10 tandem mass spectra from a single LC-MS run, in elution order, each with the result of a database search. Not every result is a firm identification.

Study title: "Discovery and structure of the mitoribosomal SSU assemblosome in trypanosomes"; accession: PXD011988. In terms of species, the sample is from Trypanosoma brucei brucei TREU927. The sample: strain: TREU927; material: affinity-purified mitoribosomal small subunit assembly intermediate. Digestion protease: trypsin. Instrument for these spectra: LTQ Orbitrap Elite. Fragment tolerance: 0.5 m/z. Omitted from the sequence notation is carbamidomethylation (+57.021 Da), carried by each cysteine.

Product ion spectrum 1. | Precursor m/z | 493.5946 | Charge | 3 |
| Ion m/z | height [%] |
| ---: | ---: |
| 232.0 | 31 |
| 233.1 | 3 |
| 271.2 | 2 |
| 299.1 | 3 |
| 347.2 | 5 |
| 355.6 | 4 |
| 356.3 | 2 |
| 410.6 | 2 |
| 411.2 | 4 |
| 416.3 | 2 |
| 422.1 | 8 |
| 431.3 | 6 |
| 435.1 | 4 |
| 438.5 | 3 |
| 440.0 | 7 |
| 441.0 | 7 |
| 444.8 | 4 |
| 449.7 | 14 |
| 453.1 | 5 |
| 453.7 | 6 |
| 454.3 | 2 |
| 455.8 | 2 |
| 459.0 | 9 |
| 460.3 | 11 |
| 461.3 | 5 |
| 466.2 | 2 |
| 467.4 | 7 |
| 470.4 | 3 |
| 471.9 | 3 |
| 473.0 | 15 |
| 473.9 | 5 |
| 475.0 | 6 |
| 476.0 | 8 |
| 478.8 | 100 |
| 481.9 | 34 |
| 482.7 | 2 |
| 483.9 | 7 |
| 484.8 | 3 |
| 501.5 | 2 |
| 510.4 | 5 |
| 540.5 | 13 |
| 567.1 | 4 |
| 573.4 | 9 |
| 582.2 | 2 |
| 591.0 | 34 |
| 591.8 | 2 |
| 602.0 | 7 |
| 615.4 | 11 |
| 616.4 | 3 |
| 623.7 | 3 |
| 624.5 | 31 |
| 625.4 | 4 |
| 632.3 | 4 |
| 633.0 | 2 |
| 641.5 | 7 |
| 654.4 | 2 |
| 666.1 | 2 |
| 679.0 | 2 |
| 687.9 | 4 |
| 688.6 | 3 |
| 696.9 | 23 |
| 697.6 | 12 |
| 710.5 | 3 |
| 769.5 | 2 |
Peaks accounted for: no ion series assigned
Peptide matches: no reliable match

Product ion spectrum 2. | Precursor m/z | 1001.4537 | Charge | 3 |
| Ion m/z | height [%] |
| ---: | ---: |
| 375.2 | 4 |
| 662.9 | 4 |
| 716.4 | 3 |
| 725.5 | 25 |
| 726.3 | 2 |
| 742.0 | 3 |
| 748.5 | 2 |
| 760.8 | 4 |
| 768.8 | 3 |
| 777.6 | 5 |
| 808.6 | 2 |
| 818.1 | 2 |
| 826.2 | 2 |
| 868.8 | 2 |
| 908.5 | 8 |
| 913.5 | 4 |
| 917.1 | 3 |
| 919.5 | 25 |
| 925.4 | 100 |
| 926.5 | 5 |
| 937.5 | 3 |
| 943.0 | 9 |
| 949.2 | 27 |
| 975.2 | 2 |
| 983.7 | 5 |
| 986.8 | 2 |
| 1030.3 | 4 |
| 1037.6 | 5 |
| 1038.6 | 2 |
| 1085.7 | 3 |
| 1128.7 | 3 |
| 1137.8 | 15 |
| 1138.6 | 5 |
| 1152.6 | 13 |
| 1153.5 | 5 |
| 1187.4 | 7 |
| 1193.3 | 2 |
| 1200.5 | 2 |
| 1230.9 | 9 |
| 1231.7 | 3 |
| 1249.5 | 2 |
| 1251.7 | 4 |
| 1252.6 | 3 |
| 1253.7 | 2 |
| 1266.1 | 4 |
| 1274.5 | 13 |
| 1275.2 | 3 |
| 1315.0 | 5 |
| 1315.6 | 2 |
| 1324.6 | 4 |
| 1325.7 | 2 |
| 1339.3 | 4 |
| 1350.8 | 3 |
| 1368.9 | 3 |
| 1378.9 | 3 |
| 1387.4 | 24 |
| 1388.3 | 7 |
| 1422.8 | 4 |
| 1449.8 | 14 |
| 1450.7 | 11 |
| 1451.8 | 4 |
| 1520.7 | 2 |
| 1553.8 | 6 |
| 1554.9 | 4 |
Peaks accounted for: b15 2+ 818.1, b26 3+ 919.5, b17 2+ 943.0
Peptide matches:
1. VGCEDGM[Oxidation]SEERSPALSYQSANTPSKGTK: speculative

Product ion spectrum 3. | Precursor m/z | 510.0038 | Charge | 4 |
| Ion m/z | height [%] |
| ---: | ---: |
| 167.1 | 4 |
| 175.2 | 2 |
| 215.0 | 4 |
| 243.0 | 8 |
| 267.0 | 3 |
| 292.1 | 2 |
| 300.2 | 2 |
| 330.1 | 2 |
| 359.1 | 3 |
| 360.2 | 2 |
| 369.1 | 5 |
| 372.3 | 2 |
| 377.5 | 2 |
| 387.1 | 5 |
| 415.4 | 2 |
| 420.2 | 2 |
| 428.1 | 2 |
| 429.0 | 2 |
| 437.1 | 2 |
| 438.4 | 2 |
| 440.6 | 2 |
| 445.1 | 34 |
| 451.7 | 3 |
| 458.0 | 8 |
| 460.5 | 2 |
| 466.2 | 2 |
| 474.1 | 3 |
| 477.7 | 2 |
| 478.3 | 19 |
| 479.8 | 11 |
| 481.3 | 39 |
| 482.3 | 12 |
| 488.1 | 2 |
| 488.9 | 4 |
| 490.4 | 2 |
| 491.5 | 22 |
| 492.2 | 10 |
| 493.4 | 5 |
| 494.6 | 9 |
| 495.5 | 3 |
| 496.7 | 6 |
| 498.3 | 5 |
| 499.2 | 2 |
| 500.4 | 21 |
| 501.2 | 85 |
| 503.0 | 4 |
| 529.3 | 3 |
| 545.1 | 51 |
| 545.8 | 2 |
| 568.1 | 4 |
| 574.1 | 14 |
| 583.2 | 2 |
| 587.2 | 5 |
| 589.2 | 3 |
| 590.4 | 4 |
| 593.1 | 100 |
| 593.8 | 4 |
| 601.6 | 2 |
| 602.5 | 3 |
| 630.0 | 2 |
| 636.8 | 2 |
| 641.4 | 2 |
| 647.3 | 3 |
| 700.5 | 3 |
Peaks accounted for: no ion series assigned
Peptide matches: unidentified

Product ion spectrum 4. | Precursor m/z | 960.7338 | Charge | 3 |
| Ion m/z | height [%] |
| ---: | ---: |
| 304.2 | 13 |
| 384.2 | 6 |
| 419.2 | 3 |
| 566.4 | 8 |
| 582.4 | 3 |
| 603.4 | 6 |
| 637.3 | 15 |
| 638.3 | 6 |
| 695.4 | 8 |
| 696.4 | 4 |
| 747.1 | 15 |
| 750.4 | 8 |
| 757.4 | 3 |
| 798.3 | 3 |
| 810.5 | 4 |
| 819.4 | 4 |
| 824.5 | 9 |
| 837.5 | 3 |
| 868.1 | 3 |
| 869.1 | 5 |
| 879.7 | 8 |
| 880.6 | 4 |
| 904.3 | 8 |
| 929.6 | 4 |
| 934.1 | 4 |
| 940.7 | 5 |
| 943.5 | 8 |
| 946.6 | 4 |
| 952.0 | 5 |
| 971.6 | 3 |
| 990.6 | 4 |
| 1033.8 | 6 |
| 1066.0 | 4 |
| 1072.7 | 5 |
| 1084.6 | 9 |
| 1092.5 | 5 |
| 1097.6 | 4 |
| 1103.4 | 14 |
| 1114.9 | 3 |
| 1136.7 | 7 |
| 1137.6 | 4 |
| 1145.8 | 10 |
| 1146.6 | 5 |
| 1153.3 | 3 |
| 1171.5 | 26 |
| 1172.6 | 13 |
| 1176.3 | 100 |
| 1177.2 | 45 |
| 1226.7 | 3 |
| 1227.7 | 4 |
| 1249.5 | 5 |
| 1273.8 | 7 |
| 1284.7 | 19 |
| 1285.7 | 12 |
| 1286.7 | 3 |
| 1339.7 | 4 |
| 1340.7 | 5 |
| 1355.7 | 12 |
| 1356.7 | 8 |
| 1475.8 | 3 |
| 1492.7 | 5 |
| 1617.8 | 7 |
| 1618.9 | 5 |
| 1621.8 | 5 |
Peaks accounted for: no ion series assigned
Peptide matches: unidentified

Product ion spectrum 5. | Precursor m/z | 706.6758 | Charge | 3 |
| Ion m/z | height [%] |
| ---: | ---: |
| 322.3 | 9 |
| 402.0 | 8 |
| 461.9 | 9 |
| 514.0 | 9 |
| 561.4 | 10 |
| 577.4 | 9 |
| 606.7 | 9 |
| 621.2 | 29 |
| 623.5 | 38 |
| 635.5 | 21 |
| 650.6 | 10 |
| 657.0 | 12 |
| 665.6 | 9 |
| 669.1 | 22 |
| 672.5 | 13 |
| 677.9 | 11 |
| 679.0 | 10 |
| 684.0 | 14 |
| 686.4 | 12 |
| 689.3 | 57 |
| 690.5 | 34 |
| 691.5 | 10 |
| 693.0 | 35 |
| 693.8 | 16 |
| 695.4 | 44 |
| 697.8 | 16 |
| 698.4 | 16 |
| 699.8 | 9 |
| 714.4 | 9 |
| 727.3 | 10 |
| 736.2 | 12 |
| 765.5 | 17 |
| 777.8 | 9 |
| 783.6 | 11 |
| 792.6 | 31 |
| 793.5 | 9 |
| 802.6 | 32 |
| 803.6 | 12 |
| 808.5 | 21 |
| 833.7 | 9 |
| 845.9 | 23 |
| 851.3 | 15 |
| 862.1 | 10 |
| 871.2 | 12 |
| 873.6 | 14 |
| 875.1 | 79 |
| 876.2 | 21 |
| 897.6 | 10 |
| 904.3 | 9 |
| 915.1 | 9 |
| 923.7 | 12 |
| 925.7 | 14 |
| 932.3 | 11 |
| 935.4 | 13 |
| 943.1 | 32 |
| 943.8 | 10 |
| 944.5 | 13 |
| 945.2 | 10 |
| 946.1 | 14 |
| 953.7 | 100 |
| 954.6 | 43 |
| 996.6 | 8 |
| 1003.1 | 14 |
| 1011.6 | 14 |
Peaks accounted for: no ion series assigned
Peptide matches: no peptide assigned

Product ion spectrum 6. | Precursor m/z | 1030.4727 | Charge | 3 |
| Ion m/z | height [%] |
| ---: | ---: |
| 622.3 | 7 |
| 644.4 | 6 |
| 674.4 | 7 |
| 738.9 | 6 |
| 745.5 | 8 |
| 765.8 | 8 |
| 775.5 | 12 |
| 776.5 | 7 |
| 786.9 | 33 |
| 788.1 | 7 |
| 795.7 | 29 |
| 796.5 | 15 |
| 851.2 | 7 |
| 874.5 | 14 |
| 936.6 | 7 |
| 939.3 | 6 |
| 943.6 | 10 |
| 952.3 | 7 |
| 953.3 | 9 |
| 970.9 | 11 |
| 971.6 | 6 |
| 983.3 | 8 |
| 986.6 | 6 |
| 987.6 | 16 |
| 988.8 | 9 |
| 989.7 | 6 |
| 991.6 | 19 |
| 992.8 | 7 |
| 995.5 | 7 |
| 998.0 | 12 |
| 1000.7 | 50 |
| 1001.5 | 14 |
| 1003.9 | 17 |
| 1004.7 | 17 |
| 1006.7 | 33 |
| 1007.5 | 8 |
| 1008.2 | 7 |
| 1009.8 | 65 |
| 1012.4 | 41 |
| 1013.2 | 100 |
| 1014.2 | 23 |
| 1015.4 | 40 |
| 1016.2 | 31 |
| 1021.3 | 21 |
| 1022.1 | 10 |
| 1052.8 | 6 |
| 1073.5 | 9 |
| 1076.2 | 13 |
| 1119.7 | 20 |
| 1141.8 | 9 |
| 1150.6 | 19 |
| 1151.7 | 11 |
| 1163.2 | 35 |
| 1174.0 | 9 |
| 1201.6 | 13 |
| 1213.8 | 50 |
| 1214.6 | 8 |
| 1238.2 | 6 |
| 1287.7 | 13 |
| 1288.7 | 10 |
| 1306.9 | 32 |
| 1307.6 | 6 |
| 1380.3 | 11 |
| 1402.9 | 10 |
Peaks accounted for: no ion series assigned
Peptide matches: no reliable match

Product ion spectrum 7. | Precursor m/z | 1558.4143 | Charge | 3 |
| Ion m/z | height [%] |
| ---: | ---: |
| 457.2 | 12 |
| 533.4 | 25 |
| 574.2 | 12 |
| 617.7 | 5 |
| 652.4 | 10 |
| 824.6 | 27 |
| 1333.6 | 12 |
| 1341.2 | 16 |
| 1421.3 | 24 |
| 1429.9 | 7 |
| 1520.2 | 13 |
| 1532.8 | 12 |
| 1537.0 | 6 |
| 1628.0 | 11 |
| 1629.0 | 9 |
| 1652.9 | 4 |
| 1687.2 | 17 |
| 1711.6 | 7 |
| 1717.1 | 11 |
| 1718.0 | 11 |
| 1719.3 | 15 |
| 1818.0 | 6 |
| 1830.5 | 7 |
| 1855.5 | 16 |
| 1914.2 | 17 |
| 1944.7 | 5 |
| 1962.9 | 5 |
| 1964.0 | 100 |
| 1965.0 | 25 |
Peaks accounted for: no ion series assigned
Peptide matches: no confident match

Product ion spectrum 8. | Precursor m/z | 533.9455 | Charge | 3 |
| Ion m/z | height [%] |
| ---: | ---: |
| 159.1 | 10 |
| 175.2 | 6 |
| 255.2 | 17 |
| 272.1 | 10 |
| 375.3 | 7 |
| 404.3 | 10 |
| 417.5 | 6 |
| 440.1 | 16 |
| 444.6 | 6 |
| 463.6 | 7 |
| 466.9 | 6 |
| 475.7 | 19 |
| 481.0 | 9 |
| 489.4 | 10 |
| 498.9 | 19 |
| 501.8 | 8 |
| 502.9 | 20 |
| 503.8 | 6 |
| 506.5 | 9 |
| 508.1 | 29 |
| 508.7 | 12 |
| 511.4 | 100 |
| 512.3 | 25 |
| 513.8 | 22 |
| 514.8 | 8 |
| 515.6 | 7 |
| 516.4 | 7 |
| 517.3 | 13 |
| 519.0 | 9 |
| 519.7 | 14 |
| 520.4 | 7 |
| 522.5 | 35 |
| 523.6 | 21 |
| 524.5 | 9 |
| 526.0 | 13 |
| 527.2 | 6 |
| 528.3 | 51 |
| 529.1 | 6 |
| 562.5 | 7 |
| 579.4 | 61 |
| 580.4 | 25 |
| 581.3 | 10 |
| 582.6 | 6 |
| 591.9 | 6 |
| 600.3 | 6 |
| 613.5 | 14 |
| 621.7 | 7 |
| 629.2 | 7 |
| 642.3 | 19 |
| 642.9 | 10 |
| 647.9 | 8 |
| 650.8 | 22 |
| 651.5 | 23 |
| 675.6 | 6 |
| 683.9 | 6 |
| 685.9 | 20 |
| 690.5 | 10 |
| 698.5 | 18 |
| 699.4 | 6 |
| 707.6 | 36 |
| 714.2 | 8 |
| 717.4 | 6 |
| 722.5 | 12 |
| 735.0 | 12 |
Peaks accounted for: no ion series assigned
Peptide matches: unassigned

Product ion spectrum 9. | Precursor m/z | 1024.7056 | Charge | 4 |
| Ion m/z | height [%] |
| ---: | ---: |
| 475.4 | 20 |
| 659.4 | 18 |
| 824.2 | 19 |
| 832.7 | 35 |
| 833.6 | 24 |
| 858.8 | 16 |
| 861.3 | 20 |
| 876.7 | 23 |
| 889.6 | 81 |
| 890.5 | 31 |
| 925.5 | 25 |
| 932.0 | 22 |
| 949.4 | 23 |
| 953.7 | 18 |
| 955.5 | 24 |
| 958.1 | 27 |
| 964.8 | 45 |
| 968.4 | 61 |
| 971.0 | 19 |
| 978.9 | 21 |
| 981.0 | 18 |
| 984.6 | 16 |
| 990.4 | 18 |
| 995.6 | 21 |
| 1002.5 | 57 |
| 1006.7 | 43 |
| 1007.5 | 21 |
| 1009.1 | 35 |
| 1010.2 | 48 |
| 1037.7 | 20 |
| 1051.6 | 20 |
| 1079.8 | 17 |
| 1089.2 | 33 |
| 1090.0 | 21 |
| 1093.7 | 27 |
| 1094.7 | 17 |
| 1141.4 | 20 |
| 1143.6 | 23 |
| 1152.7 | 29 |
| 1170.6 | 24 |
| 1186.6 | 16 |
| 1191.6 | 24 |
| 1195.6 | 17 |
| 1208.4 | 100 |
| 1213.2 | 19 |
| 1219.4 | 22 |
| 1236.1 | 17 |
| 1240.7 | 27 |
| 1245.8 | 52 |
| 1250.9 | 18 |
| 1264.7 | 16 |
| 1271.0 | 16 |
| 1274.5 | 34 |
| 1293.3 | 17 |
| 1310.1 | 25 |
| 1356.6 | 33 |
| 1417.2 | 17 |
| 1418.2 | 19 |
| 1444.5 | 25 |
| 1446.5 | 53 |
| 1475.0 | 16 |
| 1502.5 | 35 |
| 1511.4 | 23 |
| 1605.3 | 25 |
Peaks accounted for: no ion series assigned
Peptide matches: none found

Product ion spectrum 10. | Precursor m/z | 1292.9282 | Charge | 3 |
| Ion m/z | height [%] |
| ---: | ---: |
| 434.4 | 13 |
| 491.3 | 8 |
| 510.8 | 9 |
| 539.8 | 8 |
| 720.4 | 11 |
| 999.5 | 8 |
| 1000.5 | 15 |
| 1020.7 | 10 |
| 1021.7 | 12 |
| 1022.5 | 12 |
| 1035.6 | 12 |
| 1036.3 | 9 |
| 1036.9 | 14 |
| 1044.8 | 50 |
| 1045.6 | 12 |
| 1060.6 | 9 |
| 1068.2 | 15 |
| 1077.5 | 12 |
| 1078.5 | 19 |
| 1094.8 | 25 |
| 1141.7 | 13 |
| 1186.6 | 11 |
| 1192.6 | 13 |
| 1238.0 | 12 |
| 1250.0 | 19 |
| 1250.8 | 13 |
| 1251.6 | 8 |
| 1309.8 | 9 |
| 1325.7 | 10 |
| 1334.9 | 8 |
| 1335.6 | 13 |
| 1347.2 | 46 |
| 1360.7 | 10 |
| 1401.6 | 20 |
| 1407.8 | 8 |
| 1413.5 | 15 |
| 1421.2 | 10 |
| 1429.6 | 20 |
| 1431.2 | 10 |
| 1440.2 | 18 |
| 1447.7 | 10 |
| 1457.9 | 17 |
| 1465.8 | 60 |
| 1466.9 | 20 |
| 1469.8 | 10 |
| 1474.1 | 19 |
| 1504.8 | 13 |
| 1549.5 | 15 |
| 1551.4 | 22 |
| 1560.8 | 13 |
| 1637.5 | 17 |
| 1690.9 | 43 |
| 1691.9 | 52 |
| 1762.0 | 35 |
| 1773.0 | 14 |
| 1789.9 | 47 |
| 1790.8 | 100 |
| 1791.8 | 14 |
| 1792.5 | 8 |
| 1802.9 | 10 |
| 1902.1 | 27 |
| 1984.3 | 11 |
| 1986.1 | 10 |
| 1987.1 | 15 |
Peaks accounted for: y4 434.4, y5 491.3, y12 2+ 510.8, b9 999.5, y12 1020.7, y22 2+ 1044.8, y13-NH3 1060.6, y13 1077.5, y14 1192.6, y15-H2O 1360.7, b27 2+ 1429.6, y16-H2O 1447.7, y16 1465.8, y16 13C 1466.9, y17-H2O 1560.8, b16 1690.9, y18 1691.9, b17 1789.9, b19 1986.1, b19 13C 1987.1
Peptide matches:
1. GLANCPEQESVGDDFAVPVSLILSWDGPGSSGGSGSGDR: good
Chemical formula: C163H250N46O62S
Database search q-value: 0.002